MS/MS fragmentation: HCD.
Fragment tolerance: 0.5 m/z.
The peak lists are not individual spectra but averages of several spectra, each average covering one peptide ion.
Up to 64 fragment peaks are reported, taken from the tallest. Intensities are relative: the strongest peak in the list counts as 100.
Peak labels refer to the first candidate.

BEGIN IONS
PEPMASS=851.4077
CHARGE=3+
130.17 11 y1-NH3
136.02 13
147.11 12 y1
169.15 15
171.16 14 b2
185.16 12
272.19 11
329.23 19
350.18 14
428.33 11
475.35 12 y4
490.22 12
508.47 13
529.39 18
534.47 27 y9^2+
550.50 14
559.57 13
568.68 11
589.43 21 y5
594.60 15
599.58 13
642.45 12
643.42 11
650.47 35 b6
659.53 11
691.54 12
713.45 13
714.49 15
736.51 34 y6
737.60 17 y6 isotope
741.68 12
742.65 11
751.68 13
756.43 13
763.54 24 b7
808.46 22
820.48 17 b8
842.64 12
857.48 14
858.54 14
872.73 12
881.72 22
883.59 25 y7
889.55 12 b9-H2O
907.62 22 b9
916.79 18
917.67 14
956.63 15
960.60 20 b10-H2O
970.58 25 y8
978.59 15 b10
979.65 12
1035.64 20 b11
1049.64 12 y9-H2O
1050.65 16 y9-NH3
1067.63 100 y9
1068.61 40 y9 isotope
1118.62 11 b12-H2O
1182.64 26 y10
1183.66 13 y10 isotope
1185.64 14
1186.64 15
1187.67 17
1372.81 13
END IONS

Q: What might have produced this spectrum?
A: VAVNHELGSAGTSM[Oxidation]DPSFFNNTIK (almost certain)

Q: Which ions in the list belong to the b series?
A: b2, b6, b7, b8, b9, b10 and b11.

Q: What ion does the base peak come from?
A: The annotation at m/z 1067.63 is y9, which stands for the last 9 residues (PSFFNNTIK), charge 1+.

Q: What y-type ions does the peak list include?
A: y1, y4, y5, y6, y7, y8, y9 and y10.